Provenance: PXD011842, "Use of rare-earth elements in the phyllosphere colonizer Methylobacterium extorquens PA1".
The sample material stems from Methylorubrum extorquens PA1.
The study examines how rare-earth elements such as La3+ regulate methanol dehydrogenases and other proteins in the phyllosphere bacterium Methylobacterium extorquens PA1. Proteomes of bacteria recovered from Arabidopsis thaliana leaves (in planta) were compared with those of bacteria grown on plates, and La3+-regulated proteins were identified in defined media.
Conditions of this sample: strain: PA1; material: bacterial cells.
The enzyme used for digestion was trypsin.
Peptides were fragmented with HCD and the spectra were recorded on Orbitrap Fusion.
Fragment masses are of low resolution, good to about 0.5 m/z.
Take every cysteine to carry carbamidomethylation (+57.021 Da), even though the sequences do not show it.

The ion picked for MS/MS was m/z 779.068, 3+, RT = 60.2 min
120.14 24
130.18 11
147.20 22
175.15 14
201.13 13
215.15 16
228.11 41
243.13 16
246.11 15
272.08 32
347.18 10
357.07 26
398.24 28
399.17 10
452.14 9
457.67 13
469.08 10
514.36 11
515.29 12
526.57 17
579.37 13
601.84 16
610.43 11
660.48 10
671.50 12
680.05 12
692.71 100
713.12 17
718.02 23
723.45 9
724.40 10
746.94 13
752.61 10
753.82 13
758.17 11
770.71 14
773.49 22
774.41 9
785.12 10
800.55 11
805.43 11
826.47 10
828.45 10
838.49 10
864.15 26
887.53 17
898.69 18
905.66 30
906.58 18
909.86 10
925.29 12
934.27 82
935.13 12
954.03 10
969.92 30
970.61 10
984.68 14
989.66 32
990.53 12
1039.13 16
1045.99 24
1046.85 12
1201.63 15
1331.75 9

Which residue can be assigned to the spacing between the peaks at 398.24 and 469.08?
The two peaks differ by 70.84; this matches alanine (A), residue mass 71.04.

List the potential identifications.
#1 FLHAGPGYGGSCFPKDTLALVK: 99%

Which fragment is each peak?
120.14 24 immonium F
130.18 11 y1-17
147.20 22 y1
175.15 14 ?
201.13 13 ?
215.15 16 ?
228.11 41 y2-18
243.13 16 b2-18
246.11 15 y2
272.08 32 y5^2+
347.18 10 ?
357.07 26 ?
398.24 28 b3
399.17 10 b3 isotope
452.14 9 ?
457.67 13 ?
469.08 10 b4
514.36 11 ?
515.29 12 ?
526.57 17 ?
579.37 13 ?
601.84 16 ?
610.43 11 ?
660.48 10 ?
671.50 12 ?
680.05 12 ?
692.71 100 y20^3+
713.12 17 ?
718.02 23 ?
723.45 9 ?
724.40 10 ?
746.94 13 y14^2+
752.61 10 ?
753.82 13 ?
758.17 11 ?
770.71 14 ?
773.49 22 ?
774.41 9 ?
785.12 10 ?
800.55 11 ?
805.43 11 ?
826.47 10 ?
828.45 10 y15^2+
838.49 10 ?
864.15 26 ?
887.53 17 y8
898.69 18 ?
905.66 30 y17^2+
906.58 18 ?
909.86 10 ?
925.29 12 ?
934.27 82 y18^2+
935.13 12 ?
954.03 10 ?
969.92 30 y19^2+
970.61 10 ?
984.68 14 y9
989.66 32 ?
990.53 12 ?
1039.13 16 ?
1045.99 24 b20^2+
1046.85 12 ?
1201.63 15 ?
1331.75 9 ?

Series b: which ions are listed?
b3, b4 and b20.

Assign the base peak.
Peak m/z 692.71 -> y20^3+: the last 20 residues (HAGPGYGGSCFPKDTLALVK), charge 3+.

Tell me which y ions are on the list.
y1, y2, y5, y8, y9, y14, y15, y17, y18, y19 and y20.

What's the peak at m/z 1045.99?
The peak at m/z 1045.99 belongs to b20^2+, i.e. the first 20 residues (FLHAGPGYGGSCFPKDTLAL), charge 2+.